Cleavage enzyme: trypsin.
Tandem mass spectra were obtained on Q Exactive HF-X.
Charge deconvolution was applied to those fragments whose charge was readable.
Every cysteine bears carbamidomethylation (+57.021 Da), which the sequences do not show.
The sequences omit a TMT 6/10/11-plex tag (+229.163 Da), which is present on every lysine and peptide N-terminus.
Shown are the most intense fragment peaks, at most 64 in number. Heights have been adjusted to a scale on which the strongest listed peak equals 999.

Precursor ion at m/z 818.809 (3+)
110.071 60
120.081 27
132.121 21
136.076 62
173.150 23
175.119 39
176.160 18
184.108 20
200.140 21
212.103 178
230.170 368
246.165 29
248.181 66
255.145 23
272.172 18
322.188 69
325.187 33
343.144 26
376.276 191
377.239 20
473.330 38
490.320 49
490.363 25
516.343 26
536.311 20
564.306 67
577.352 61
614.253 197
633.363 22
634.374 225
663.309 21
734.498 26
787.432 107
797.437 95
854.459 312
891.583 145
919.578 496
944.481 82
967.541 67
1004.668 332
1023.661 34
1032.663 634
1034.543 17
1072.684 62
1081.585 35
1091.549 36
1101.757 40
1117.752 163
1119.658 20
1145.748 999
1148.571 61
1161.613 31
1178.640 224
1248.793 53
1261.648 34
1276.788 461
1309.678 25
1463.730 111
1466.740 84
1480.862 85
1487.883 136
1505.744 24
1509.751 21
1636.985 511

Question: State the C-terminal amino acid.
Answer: K, that is, lysine.

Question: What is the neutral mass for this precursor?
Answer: 2453.405 Da, where the mass equals 3 times (m/z − 1.00728).

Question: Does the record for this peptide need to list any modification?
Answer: No, there is none to report.

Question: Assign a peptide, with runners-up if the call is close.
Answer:
#1 FKGQILMPNIGYGSNK [firm]

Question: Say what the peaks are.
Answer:
1145.748,b6
1032.663,b5
919.578,b4
1276.788,b7
230.170,whole tag
1004.668,a5
854.459,y6
634.374,y4
1178.640,y9
376.276,y1
212.103,internal PN
1117.752,a6
891.583,a4
1487.883,b9
797.437,y5
967.541,y7
136.076,immonium Y
577.352,y3
1248.793,a7
490.320,y2
1081.585,y8
325.187,internal PNI
1161.613,y9-17
120.081,immonium F
343.144,internal MPN
734.498,b2
1309.678,y10
377.239,b1
184.108,internal PN-28

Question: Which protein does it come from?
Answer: Large ribosomal subunit protein eL32 (RPL32, P62910), residues 49 to 64.

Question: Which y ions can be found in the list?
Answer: y1, y2, y3, y4, y5, y6, y7, y8, y9 and y10.

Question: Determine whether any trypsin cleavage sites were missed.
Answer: 1, on the C-terminal side of K2.